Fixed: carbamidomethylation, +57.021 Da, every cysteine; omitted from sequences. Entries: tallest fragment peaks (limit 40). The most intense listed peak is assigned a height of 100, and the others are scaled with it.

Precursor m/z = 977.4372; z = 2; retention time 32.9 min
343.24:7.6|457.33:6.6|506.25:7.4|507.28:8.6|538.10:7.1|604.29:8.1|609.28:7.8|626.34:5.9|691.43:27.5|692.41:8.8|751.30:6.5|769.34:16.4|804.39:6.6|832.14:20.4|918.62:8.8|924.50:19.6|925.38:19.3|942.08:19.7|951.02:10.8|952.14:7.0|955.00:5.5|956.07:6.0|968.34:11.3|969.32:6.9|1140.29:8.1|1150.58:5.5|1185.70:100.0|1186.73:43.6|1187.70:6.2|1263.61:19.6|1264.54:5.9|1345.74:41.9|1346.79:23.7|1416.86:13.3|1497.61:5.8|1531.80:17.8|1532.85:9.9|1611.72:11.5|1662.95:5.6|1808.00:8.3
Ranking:
- MCMN(deam)ACPLGNISFNPVK: very high
Elemental formula: C82H132N22O25S4
Monoisotopic mass: 1952.8617 Da
Precursor mass error: -0.9 ppm
Matched intensity: 78%
Neutral mass: 1952.860 Da
Peaks accounted for: 343.24 = y3; 457.33 = y4; 604.29 = y5; 691.43 = y6; 804.39 = y7; 918.62 = y8; 1185.70 = y11; 1345.74 = y12; 1416.86 = y13; 1531.80 = y14; 1662.95 = y15; 832.14 = y15^2+; 538.10 = b4; 609.28 = b5; 769.34 = b6; 1150.58 = b10; 1263.61 = b11; 1497.61 = b13; 1611.72 = b14; 1808.00 = b16; 751.30 = b6-H2O; 968.34 = precursor-H2O^2+; 692.41 = y6 13C; 1186.73 = y11 13C; 1264.54 = b11 13C; 1346.79 = y12 13C; 1532.85 = y14 13C

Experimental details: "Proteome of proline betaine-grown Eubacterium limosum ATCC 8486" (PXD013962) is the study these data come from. Sample source (organism): Eubacterium limosum. Conditions of this sample: strain: ATCC 8486; material: cells; medium: defined medium with 50 mM proline betaine; treatment: growth substrate proline betaine. Digestion protease: trypsin. Mass spectrometer used: Orbitrap Fusion. Fragment tolerance: 0.5 m/z.